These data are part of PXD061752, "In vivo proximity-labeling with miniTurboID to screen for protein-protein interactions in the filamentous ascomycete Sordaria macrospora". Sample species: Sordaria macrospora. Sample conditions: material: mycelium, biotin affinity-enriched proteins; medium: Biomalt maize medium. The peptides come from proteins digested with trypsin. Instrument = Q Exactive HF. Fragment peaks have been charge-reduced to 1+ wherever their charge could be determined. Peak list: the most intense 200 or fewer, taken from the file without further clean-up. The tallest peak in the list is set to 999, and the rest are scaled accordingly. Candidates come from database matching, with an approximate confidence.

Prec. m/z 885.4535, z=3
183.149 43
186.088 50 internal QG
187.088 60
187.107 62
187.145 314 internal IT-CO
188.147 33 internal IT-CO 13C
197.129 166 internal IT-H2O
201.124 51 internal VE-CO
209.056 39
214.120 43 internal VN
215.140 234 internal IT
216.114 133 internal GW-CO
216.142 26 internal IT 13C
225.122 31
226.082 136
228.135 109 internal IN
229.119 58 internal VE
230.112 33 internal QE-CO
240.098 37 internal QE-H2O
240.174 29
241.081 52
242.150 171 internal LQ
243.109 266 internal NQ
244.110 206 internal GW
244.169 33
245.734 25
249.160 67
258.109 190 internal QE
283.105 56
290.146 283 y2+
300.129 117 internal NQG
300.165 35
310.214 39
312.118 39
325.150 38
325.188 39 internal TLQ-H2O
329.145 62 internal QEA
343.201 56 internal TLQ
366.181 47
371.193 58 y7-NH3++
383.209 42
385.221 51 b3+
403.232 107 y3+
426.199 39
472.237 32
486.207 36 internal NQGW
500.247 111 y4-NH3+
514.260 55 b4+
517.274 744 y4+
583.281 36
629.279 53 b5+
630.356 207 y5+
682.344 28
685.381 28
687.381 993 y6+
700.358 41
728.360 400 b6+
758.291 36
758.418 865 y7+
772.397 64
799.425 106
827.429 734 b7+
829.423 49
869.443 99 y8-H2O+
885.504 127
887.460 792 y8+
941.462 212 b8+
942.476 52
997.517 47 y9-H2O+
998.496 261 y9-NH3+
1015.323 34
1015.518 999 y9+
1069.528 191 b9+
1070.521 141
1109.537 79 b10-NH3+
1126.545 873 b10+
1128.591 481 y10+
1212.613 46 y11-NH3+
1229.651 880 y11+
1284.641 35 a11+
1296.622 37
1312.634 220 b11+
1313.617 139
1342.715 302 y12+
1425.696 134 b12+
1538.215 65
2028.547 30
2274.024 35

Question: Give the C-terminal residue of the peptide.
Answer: Arginine, symbol R.

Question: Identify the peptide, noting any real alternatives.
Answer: RVEES[Formyl]VVNQGWITLQEAGINLDR
Estimated probability: 85%
Next best: none of these, probability 15%